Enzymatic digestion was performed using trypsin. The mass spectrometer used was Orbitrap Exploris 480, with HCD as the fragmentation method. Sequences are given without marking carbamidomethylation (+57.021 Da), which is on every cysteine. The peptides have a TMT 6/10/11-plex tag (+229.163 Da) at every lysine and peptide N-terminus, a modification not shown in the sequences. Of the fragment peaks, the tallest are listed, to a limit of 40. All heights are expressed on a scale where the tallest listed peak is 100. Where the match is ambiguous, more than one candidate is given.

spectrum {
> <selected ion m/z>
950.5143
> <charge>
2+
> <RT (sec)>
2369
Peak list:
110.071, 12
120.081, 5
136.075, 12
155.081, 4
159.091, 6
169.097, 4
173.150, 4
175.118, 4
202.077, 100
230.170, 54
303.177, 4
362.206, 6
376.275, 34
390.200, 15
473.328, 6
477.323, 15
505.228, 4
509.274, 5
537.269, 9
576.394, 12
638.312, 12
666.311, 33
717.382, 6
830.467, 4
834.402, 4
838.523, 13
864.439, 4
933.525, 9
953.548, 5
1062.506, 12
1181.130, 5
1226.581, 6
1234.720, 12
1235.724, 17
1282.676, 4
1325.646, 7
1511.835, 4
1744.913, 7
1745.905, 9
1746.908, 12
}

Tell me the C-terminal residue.
Lysine, symbol K.

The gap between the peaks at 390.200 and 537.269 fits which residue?
Difference 147.069, in line with phenylalanine (F) (residue mass 147.068).

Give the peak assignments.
[(376.275, "y1 +K"), (477.323, "y2 +T"), (576.394, "y3 +V"), (838.523, "y5 +YV"), (953.548, "y6 +D"), (1234.720, "y9 +PAL"), (390.200, "b1 +C"), (537.269, "b2 +F"), (666.311, "b3 +E"), (834.402, "b5 +PA"), (1062.506, "b7 +LD"), (362.206, "a1"), (509.274, "a2"), (638.312, "a3"), (169.097, "PA internal"), (120.081, "Imm-F"), (136.075, "Imm-Y"), (230.170, "tag ion"), (1235.724, "y9 iso1")]

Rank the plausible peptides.
CFEPALDYVVTK - confident, 99%

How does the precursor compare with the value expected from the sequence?
Against the calculated m/z of 950.5182, the error is -4.1 ppm.

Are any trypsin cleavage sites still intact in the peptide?
The peptide contains none.

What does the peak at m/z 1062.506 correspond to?
It is b7 at m/z 1062.506: the first 7 residues (CFEPALD), charge 1+.